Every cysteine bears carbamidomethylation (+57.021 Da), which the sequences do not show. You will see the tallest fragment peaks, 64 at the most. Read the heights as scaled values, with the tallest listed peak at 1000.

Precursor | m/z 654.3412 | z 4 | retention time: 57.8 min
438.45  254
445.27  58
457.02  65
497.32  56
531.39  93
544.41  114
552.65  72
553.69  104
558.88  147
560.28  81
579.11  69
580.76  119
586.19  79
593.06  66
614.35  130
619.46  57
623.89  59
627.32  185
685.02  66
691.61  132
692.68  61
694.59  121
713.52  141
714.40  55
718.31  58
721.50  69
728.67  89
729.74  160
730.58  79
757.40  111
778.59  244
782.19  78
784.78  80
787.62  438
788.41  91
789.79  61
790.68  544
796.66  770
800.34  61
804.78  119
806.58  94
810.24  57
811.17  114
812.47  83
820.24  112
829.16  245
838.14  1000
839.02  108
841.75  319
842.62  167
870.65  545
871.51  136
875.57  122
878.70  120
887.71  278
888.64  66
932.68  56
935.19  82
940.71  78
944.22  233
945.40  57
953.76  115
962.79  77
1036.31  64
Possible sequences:
  VKPGQFALVTDASHCAGPSFVQLGK 99%
Modifications: only the fixed ones; Precursor mass error: -0.6 ppm; Explained intensity: 59%; Bond coverage: 15 of 24; Neutral mass: 2613.336 Da; Stretches of unproven order: V1-K2, P3-A7, S13-C15, Q22-L23, G24-K25
Peak annotations:
ion	m/z
y4	445.27
y5	544.41
y6	691.61
y7	778.59
y8	875.57
y8²⁺	438.45
y9	932.68
y13²⁺	694.59
y15²⁺	787.62
y16²⁺	838.14
y17²⁺	887.71
y18²⁺	944.22
y23³⁺	796.66
b7	728.67
b8	841.75
b9	940.71
b11²⁺	579.11
b12²⁺	614.35
b15²⁺	806.58
b17²⁺	870.65
b19²⁺	962.79
b20²⁺	1036.31
b23³⁺	804.78
b19-H2O²⁺	953.76
y6 M+1	692.68
b8 M+1	842.62

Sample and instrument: Enzyme: trypsin. Fragment masses are of low resolution, good to about 0.5 m/z.